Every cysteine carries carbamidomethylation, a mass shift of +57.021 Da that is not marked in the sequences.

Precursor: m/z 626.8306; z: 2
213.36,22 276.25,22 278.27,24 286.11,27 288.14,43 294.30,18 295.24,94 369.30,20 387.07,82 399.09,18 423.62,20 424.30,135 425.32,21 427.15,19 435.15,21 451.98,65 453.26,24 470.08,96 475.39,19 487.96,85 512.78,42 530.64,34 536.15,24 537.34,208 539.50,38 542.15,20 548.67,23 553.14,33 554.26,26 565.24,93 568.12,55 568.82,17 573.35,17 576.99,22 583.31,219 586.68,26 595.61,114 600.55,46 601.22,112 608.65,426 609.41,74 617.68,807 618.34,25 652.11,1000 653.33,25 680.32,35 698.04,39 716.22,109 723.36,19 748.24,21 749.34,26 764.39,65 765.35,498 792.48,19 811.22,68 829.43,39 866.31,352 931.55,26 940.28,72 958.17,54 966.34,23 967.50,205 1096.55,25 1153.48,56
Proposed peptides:
1) VGETTIDLENR(+6) - very strong
PTMs: a heavy SILAC label on R11; Theoretical neutral mass: 1251.6402 Da; Backbone bonds with an ion: 9 of 10; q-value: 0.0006; Protein match: Myoferlin (Myof, Q69ZN7); Protein's organism: Mus musculus; Precursor neutral mass: 1251.647 Da; Order not shown by the fragments: N10-R11
Marked peaks:
213.36,22(n/a) 276.25,22(n/a) 278.27,24(n/a) 286.11,27(b(3)) 288.14,43(n/a) 294.30,18(n/a) 295.24,94(y(2)) 369.30,20(n/a) 387.07,82(b(4)) 399.09,18(n/a) 423.62,20(n/a) 424.30,135(y(3)) 425.32,21(y(3) M+1) 427.15,19(n/a) 435.15,21(n/a) 451.98,65(n/a) 453.26,24(n/a) 470.08,96(b(5)-H2O) 475.39,19(n/a) 487.96,85(b(5)) 512.78,42(n/a) 530.64,34(n/a) 536.15,24(n/a) 537.34,208(y(4)) 539.50,38(n/a) 542.15,20(n/a) 548.67,23(y(9)²⁺) 553.14,33(n/a) 554.26,26(n/a) 565.24,93(n/a) 568.12,55(n/a) 568.82,17(n/a) 573.35,17(n/a) 576.99,22(n/a) 583.31,219(b(6)-H2O) 586.68,26(n/a) 595.61,114(n/a) 600.55,46(n/a) 601.22,112(b(6)) 608.65,426(n/a) 609.41,74(n/a) 617.68,807(prec-H2O²⁺) 618.34,25(n/a) 652.11,1000(y(5)) 653.33,25(n/a) 680.32,35(n/a) 698.04,39(n/a) 716.22,109(b(7)) 723.36,19(n/a) 748.24,21(y(6)-NH3) 749.34,26(n/a) 764.39,65(n/a) 765.35,498(y(6)) 792.48,19(n/a) 811.22,68(b(8)-H2O) 829.43,39(b(8)) 866.31,352(y(7)) 931.55,26(n/a) 940.28,72(b(9)-H2O) 958.17,54(n/a) 966.34,23(n/a) 967.50,205(y(8)) 1096.55,25(y(9)) 1153.48,56(y(10))

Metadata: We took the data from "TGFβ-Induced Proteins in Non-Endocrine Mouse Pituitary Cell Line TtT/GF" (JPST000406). The sample material stems from Mus musculus. The sample: strain: TtT/GF; material: cultured cells; silac mix: vehicle (light) and SB431542 TGFβ receptor I inhibitor (heavy); fraction: fraction 1. The proteins had been digested by trypsin. Measured on LTQ Orbitrap. The fragment scans are low resolution (about ±0.5 m/z).